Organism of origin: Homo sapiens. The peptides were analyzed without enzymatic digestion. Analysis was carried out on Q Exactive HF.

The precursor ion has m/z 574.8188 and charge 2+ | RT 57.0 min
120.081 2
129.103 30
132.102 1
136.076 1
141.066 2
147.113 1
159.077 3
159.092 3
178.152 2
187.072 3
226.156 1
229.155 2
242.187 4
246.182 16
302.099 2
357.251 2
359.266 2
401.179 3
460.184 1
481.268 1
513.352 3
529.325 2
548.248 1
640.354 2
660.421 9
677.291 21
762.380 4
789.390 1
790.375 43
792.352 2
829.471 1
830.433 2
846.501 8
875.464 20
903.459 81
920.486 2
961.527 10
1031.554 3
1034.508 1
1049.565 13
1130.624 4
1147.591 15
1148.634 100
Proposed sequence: REDFEILKV
Chance of being right: 60%
Runners-up: REDFEIIKV (35%)
The I/L forms fit the peaks equally well.
Neutral mass: 1147.623 Da
Assigned peaks (best match):
120.081 2 immonium F
129.103 30 ?
132.102 1 ?
136.076 1 ?
141.066 2 ?
147.113 1 ?
159.077 3 ?
159.092 3 ?
178.152 2 ?
187.072 3 ?
226.156 1 ?
229.155 2 y2-NH3
242.187 4 LK internal
246.182 16 y2
302.099 2 ?
357.251 2 ?
359.266 2 y3
401.179 3 b3
460.184 1 ?
481.268 1 ?
513.352 3 ?
529.325 2 ?
548.248 1 b4
640.354 2 ?
660.421 9 ?
677.291 21 b5
762.380 4 a6
789.390 1 ?
790.375 43 b6
792.352 2 ?
829.471 1 ?
830.433 2 ?
846.501 8 ?
875.464 20 a7
903.459 81 b7
920.486 2 ?
961.527 10 ?
1031.554 3 b8
1034.508 1 ?
1049.565 13 ?
1130.624 4 ?
1147.591 15 ?
1148.634 100 parent
Probable second peptide in the scan: GEDWFRPKL (2+), giving 132.102 (y1), 187.072 (b2), 302.099 (b3), 357.251 (y3), 513.352 (y4), 660.421 (y5), 846.501 (y6), 961.527 (y7)